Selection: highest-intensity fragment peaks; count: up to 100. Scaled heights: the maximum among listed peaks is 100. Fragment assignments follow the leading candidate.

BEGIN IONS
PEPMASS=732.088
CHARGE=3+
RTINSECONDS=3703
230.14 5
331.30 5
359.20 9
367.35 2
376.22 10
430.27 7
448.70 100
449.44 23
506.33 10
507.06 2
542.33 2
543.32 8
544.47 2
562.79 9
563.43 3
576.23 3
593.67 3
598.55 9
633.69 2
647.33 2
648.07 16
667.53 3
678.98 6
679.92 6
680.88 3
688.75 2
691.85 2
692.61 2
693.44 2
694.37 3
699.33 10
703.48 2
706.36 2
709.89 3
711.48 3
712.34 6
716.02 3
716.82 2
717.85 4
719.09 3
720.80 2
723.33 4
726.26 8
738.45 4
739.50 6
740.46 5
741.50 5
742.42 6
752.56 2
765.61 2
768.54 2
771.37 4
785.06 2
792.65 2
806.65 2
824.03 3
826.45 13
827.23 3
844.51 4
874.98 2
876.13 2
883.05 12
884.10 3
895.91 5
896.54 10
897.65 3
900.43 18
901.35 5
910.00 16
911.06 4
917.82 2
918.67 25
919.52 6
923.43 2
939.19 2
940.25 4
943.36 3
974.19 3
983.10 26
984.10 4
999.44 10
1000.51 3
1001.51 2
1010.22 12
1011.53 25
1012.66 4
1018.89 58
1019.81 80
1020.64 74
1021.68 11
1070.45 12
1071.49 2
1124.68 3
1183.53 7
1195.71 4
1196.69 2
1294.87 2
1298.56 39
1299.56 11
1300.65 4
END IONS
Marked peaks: 376.22 y1 +K(tmt), 896.54 y3 +YK(tmt), 448.70 y3²⁺, 1011.53 y4 +D, 506.33 y4²⁺, 1124.68 y5 +L, 562.79 y5²⁺, 1195.71 y6 +A, 598.55 y6²⁺, 648.07 y7²⁺ +V, 712.34 y8²⁺ +E, 826.45 y9²⁺ +C(nem), 883.05 y10²⁺ +I, 918.67 y11²⁺ +A, 359.20 b1 +(tmt)-E, 430.27 b2 +A, 543.32 b3 +I, 771.37 b4 +C(nem), 900.43 b5 +E, 999.44 b6 +V, 1070.45 b7 +A, 1183.53 b8 +L, 1298.56 b9 +D, 726.26 precursor-H2O³⁺, 544.47 b3 M+1, 897.65 y3 M+1, 901.35 b5 M+1, 1000.51 b6 M+1, 1012.66 y4 M+1, 1071.49 b7 M+1, 1196.69 y6 M+1, 1299.56 b9 M+1
Leading candidate: (tmt)-EAIC(nem)EVALDYK(tmt)K(tmt)
Estimated confidence: confident
Modified residues: a TMT 6/10/11-plex tag on the N-terminus, N-ethylmaleimide on C4, a TMT 6/10/11-plex tag on K11 and a TMT 6/10/11-plex tag on K12 | Elemental formula: C91[13C]12H167N18[15N]3O28S | Theoretical neutral mass: 2193.2324 Da | Matched intensity: 45% | Cleavages seen: 10 of 11 | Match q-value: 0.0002 | Protein match: Spectrin beta chain, non-erythrocytic 1 (Sptbn1, Q62261) | Species: Mus musculus

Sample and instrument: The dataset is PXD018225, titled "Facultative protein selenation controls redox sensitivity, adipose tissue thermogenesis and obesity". The sample was prepared from Mus musculus. Digestion protease: trypsin. Spectra were recorded on LTQ Orbitrap Velos using CID fragmentation. Fragment tolerance: 0.5 m/z.